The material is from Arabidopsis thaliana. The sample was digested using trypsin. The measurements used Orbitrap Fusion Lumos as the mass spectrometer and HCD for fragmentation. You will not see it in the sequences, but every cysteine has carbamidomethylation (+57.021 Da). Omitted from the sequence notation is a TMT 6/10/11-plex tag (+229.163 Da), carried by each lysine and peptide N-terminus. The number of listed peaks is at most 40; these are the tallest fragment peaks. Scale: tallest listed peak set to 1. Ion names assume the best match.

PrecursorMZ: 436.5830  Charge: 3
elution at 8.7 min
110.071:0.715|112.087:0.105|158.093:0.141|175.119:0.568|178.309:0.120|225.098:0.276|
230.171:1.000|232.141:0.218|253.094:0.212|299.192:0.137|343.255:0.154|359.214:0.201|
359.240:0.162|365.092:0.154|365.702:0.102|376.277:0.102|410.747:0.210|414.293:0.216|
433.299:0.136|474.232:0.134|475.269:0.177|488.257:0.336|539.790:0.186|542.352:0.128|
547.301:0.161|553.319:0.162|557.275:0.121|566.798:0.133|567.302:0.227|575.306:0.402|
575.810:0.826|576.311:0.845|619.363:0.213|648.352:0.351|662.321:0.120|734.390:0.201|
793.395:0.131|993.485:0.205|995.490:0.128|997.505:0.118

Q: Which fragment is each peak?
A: 175.119 (y1), 410.747 (y5(2+)), 475.269 (y6(2+)), 359.214 (b1), 488.257 (b2), 662.321 (b4), 158.093 (y1-17), 557.275 (b3-18), 112.087 (imm. R-17), 230.171 (intact tag)

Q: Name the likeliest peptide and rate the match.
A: EESSNKR (fairly high, 95%)

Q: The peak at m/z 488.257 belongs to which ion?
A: m/z 488.257 is identified as b2, representing the first 2 residues (EE), charge 1+.